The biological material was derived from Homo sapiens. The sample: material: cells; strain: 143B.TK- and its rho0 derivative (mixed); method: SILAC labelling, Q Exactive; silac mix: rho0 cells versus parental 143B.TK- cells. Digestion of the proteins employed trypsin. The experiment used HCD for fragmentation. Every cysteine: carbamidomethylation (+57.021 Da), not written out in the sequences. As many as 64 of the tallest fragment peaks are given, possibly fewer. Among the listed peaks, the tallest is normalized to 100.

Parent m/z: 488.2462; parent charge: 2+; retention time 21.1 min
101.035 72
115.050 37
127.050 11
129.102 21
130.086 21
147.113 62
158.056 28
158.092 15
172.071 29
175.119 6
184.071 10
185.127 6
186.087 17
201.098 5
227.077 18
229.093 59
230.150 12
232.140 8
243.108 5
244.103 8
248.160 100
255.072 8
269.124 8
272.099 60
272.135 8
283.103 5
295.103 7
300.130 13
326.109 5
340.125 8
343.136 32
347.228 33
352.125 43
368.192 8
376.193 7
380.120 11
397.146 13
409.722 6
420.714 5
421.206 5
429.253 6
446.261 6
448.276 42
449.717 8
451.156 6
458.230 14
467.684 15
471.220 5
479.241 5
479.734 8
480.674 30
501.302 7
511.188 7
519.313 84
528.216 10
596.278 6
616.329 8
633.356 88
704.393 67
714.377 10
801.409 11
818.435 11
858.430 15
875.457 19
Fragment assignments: 147.113 y1 | 248.160 y2 | 347.228 y3 | 448.276 y4 | 519.313 y5 | 633.356 y6 | 704.393 y7 | 818.435 y8 | 409.722 y8^2+ | 875.457 y9 | 101.035 b1 | 158.056 b2 | 272.099 b3 | 343.136 b4 | 528.216 b6 | 129.102 y1-18 | 130.086 y1-17 | 230.150 y2-18 | 501.302 y5-18 | 616.329 y6-17 | 801.409 y8-17 | 858.430 y9-17 | 255.072 b3-17 | 326.109 b4-17 | 511.188 b6-17 | 244.103 a3 | 479.241 p-18^2+ | 479.734 p-17^2+ | 158.092 internal NA-28 | 172.071 internal GN | 186.087 internal NA | 243.108 internal GNA | 300.130 internal NAN
Call: (carb)-GGNANATVTK
Assignment confidence: very strong
Modifications: carbamylation on the N-terminus
Molecular formula: C38H66N14O16
Calculated monoisotopic mass: 974.4781 Da
Error: -0.3 ppm
Intensity explained: 70%
Cleavages seen: 9 of 9
Organism: Homo sapiens
Measured neutral mass: 974.478 Da
Stretches of unproven order: none